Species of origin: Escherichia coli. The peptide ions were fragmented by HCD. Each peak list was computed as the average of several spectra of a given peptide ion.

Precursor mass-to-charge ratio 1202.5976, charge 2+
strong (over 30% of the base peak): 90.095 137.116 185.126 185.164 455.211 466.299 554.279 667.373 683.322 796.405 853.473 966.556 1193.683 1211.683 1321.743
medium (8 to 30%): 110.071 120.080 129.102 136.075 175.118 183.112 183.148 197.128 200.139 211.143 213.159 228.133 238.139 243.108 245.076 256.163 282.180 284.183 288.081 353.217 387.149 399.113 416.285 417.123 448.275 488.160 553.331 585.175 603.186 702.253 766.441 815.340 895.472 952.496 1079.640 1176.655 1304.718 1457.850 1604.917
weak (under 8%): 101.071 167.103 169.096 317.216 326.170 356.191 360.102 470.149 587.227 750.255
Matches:
  IVGDDEADF[Deamidated]K[Deamidated]Q[Deamidated]NLISVNSPIAR [speculative, 25%]
  IVGDDEADF[Deamidated]K[Deamidated]QNLISVN[Deamidated]SPIAR [speculative, 15%]
  IVGDDEADF[Deamidated]K[Deamidated]QN[Deamidated]LISVNSPIAR [speculative, 15%]
Too few site-determining ions to place the modification firmly.
Matched peaks (top candidate): 120.080: imm(F), 175.118: y1, 185.164: a2, 213.159: b2, 815.340: b8